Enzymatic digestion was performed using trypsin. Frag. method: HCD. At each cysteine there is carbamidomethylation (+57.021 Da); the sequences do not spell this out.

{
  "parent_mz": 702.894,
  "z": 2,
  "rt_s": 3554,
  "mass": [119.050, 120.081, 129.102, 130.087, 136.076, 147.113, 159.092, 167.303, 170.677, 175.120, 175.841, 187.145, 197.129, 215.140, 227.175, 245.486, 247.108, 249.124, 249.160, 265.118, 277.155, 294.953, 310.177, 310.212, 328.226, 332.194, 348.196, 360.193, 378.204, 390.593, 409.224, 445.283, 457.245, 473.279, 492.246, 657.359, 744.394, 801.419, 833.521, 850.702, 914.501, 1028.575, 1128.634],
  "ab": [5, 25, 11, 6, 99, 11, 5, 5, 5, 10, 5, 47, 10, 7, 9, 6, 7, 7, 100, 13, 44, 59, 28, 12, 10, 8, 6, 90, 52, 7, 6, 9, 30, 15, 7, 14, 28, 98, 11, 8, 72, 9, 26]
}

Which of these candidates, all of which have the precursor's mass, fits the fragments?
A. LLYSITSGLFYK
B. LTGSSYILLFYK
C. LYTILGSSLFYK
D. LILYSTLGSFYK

Choose C, LYTILGSSLFYK.

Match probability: 99%
Explained peaks:
mz,ion
120.081,immonium F
129.102,y1-H2O
130.087,y1-NH3
136.076,immonium Y
147.113,y1
187.145,internal-TI-CO
197.129,internal-TI-H2O
215.140,internal-TI
227.175,internal-IL
247.108,internal-YT-H2O
249.160,a2
265.118,internal-YT
277.155,b2
310.177,y2
310.212,internal-TIL-H2O
328.226,internal-TIL
360.193,b3-H2O
378.204,b3
457.245,y3
473.279,b4-H2O
657.359,y5
744.394,y6
801.419,y7
914.501,y8
1128.634,y10